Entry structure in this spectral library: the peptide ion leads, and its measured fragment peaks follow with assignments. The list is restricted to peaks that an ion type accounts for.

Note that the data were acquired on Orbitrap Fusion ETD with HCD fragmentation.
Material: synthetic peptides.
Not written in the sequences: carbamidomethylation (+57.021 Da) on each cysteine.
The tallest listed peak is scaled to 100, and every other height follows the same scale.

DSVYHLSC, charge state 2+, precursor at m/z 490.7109
(110.071 72.6) <imm H>
(133.043 24.7) <imm C(cam)>
(136.076 25.0) <imm Y>
(159.112 15.1) <SV-CO internal>
(175.071 84.5) <a2>
(179.048 89.5) <y1>
(185.055 8.1) <b2-H2O>
(187.107 10.0) <SV internal>
(203.066 45.7) <b2>
(251.149 24.3) <HL internal>
(266.080 32.8) <y2>
(284.128 28.0) <b3-H2O>
(301.128 59.2) <YH internal>
(379.162 19.3) <y3>
(380.679 29.5) <y6-H2O²⁺>
(389.682 10.9) <y6²⁺>
(400.199 42.1) <VYH internal>
(414.213 61.4) <YHL internal>
(498.218 9.6) <y4-H2O>
(501.241 13.1) <YHLS internal>
(513.281 30.2) <VYHL internal>
(516.223 37.9) <y4>
(574.264 11.6) <a5>
(602.256 20.5) <b5>
(661.273 12.3) <y5-H2O>
(679.283 100.0) <y5>
(715.342 12.0) <b6>
(760.349 10.3) <y6-H2O>
(778.354 45.8) <y6>
(784.366 13.0) <b7-H2O>
(802.377 14.6) <b7>
ID confidence: 99%

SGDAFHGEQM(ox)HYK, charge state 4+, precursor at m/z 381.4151
(101.071 9.5) <imm Q>
(102.055 10.2) <imm E>
(110.071 100.0) <imm H>
(117.066 3.7) <a2>
(120.081 33.5) <imm F>
(127.050 17.4) <b2-H2O>
(129.102 40.4) <y1-H2O>
(130.086 24.9) <y1-NH3>
(136.076 21.0) <imm Y>
(145.060 10.2) <b2>
(147.113 30.9) <y1>
(173.056 4.2) <GD internal>
(195.088 5.2) <HG internal>
(285.135 9.8) <FH internal>
(301.131 4.0) <HY internal>
(310.176 11.7) <y2>
(356.167 3.1) <AFH internal>
(447.238 3.1) <y3>
(491.233 14.0) <y8-CH4SO²⁺>
(523.226 16.1) <y8²⁺>
(600.275 3.5) <y10-CH4SO²⁺>
(632.278 8.1) <y10²⁺>
(844.394 4.5) <y7-CH4SO>
(908.389 5.7) <y7>
ID confidence: 99%